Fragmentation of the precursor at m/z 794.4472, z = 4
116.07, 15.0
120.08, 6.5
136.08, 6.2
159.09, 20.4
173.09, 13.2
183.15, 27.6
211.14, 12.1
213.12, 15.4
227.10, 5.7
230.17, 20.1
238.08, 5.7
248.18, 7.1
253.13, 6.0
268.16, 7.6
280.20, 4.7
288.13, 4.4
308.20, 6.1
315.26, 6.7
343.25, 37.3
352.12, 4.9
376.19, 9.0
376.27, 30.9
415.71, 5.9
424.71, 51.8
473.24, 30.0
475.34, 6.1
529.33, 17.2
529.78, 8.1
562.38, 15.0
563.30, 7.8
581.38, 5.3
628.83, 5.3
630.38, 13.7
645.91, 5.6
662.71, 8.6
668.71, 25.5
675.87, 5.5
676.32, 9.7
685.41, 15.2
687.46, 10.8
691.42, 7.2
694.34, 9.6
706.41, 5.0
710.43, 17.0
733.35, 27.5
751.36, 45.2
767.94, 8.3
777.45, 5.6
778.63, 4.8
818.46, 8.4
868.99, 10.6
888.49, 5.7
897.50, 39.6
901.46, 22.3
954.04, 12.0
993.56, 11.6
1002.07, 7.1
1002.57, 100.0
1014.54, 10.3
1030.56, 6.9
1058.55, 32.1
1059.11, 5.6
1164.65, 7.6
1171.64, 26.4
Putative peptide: (tmt)-GFEMGPPLLPLGTTDEEK(tmt)LESVK(tmt) (99%)
Molecular formula: C135[13C]12H239N28[15N]3O43S | Calculated monoisotopic mass: 3173.7502 Da | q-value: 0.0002 | From protein: Dihydrodipicolinate synthase family protein (E8L03_00905, A0ABX6NAF6) | Location: 264-286 | Taxon: Oceanidesulfovibrio marinus
Peak assignments:
1002.57	y14++
751.36	b5
897.50	y12++
1058.55	b8
376.27	y1
183.15	internal PL-CO
733.35	b5-H2O
1171.64	b9
668.71	y14+++
230.17	cleaved tag
710.43	y8++
562.38	y3
211.14	internal PL
954.04	y13++
993.56	y14-H2O++
868.99	y11++
694.34	b4
818.46	y10++
767.94	y9++
563.30	b3
268.16	internal PLG
691.42	y4
1030.56	a8
120.08	imm F
308.20	internal PPL
475.34	y2
888.49	y12-H2O++
1059.11	y15++
645.91	y7++
581.38	y6++
706.41	y15+++

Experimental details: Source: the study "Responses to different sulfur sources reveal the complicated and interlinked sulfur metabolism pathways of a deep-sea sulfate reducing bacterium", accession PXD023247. Sample origin: Oceanidesulfovibrio marinus. Recorded for this sample: run type: fraction series; strain: CS1; material: cells. Digest: trypsin. Fragment spectra were generated by HCD and measured on Q Exactive Plus.